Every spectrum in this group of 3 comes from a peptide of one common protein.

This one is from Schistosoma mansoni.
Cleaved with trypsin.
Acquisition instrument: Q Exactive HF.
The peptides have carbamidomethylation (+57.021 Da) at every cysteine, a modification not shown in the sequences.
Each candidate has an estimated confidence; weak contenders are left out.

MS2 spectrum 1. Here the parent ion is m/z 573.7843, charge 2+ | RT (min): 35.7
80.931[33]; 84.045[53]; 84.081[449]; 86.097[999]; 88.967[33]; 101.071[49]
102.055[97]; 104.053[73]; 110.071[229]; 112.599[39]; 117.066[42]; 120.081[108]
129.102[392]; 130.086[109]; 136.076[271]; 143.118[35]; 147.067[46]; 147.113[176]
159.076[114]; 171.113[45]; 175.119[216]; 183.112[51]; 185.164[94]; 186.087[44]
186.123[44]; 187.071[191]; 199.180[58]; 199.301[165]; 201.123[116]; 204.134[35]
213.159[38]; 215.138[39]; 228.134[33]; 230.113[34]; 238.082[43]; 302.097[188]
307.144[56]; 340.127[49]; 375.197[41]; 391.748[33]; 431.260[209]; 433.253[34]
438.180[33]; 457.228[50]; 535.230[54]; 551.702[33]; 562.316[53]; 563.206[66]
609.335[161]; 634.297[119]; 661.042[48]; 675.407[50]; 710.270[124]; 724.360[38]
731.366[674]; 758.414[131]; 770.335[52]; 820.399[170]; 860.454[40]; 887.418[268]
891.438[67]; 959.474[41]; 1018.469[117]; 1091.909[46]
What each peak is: 84.081 K-NH3 immonium, 86.097 L/I immonium, 104.053 M immonium, 136.076 Y immonium, 175.119 y1, 609.335 y5, 634.297 b5-NH3, 724.360 y6, 887.418 y7, 1018.469 y8
Call: KMYDLYASR
Probability correct: 0.99
Further peaks fit a co-eluting peptide: DADIGVAEAER, 2+, precursor 573.27. Ions: 187.071 b2, 302.097 b3, 375.197 y3, 731.366 y7, 959.474 y9

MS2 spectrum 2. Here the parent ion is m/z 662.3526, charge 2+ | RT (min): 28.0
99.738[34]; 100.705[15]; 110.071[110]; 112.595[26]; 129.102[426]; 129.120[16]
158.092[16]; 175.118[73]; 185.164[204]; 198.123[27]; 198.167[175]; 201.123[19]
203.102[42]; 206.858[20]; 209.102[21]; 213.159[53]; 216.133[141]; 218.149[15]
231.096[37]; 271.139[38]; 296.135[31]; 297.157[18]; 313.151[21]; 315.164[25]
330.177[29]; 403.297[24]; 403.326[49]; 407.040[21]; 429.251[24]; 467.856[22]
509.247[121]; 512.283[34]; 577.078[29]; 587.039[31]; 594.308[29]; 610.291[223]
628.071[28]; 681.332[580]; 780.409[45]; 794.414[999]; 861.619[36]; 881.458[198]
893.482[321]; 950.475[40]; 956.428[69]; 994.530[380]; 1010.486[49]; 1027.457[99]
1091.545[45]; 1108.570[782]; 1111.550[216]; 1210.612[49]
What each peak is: 158.092 y1-NH3, 175.118 y1, 185.164 internal VL-CO, 198.123 b2-H2O, 201.123 internal TV, 213.159 internal VL, 216.133 b2, 297.157 internal NTV-H2O, 313.151 b3-NH3, 315.164 internal NTV, 330.177 b3, 509.247 y5, 512.283 b5-H2O, 610.291 y6, 681.332 y7, 794.414 y8, 893.482 y9, 994.530 y10, 1091.545 y11-NH3, 1108.570 y11
Call: SKNTVLATGGYGR
Probability correct: 0.99

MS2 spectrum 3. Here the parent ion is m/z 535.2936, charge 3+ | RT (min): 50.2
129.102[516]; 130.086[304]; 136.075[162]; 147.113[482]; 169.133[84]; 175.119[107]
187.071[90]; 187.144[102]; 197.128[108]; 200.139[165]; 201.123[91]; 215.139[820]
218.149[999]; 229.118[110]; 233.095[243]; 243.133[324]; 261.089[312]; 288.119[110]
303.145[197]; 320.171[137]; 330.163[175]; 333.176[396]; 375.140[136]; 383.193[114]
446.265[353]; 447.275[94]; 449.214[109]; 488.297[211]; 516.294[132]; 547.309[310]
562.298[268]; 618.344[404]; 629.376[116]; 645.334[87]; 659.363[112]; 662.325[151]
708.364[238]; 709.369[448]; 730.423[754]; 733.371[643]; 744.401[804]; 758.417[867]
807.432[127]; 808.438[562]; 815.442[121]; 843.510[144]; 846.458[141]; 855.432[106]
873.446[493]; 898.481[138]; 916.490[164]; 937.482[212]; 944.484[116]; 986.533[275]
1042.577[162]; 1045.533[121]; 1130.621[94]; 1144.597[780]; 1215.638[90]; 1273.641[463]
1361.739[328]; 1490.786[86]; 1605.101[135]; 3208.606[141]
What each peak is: 129.102 y1-H2O, 130.086 y1-NH3, 136.075 Y immonium, 147.113 y1, 169.133 internal PV-CO, 187.071 internal DA, 197.128 internal PV, 200.139 y2-H2O, 201.123 y2-NH3, 215.139 a2, 218.149 y2, 229.118 internal ID, 243.133 b2, 288.119 internal DAT, 320.171 internal YR, 330.163 internal TLD, 333.176 y3, 446.265 y4, 449.214 internal EYR, 516.294 internal YRPV, 547.309 y5, 562.298 b4, 618.344 y6, 730.423 a6, 733.371 y7, 758.417 b6, 846.458 y8, 986.533 b8, 1042.577 y10, 1361.739 y12, 1490.786 y13
Call: LEYRPVIDATLDAK
Probability correct: 0.99

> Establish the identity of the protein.
Succinate dehydrogenase [ubiquinone] flavoprotein subunit, mitochondrial (G4LY63).

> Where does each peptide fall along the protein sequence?
SKNTVLATGGYGR (232-244), KMYDLYASR (523-531), LEYRPVIDATLDAK (625-638).

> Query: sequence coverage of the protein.
That is 36 of 650 residues, so 6%.